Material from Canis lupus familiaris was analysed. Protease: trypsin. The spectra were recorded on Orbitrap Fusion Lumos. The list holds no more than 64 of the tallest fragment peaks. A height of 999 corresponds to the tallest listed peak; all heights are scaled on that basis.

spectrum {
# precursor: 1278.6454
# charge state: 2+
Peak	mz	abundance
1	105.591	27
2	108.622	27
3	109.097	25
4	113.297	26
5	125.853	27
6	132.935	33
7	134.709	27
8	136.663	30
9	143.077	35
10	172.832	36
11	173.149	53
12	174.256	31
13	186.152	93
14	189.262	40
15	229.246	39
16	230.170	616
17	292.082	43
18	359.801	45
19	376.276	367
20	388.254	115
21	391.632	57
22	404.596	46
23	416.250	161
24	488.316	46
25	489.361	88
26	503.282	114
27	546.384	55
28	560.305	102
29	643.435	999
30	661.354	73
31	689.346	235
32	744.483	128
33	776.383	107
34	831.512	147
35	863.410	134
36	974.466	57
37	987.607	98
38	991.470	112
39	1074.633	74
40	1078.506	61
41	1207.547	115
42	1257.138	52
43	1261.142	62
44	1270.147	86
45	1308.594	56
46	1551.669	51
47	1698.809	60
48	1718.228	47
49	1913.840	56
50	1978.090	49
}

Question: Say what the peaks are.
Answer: 376.28: y1, 489.36: y2, 546.38: y3, 643.44: y4, 744.48: y5, 831.51: y6, 987.61: y8, 1074.63: y9, 416.25: b1, 503.28: b2, 560.31: b3, 689.35: b4, 776.38: b5, 863.41: b6, 991.47: b7, 1078.51: b8, 1207.55: b9, 1308.59: b10, 1551.67: b13-H2O, 388.25: a1, 661.35: a4, 230.17: cleaved tag

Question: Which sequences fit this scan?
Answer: (+229.16)-WSGESSQSETSSSGVSTPGLK(+229.16), 99%

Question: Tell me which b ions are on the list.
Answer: b1, b2, b3, b4, b5, b6, b7, b8, b9 and b10.

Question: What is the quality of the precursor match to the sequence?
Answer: The calculated m/z is 1278.6451, so the error is +0.2 ppm.